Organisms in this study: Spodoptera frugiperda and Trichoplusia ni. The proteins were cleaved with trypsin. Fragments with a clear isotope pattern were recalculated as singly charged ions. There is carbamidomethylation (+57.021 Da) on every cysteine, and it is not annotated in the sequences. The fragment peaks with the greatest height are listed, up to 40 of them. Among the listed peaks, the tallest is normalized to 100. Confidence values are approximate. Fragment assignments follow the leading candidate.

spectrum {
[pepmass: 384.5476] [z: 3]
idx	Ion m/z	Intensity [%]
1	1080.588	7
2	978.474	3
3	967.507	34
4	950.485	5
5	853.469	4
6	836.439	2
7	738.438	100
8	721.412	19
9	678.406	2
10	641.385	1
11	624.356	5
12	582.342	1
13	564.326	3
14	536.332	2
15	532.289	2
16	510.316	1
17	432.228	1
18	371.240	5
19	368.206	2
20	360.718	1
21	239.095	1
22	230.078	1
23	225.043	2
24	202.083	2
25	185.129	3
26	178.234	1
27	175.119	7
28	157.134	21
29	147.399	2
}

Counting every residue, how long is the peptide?
Peptide length = 10 residues.

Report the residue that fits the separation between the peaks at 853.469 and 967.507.
The spacing of 114.038 matches asparagine (N), whose residue mass is 114.043.

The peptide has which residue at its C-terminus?
R (arginine).

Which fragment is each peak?
a2 = 157.134, y1 = 175.119, b2 = 185.129, int ND-28 = 202.083, int ND = 230.078, int PNR = 368.206, y3 = 371.240, y4-17 = 510.316, y9-17^2 = 532.289, int PNRPV = 564.326, y5-17 = 624.356, y5 = 641.385, y6-17 = 721.412, y6 = 738.438, y7-17 = 836.439, y7 = 853.469, y8-17 = 950.485, y8 = 967.507, y9 = 1080.588

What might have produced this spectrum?
* ALNDPNRPVR, firm

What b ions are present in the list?
b2.

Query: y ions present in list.
y1, y3, y5, y6, y7, y8 and y9.

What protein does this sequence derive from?
LOW QUALITY PROTEIN: eIF-2-alpha kinase activator GCN1 (LOC118266886, A0A9R0EI93, Spodoptera frugiperda), residues 2349 to 2358; the same sequence is also encoded elsewhere (other genes: 2).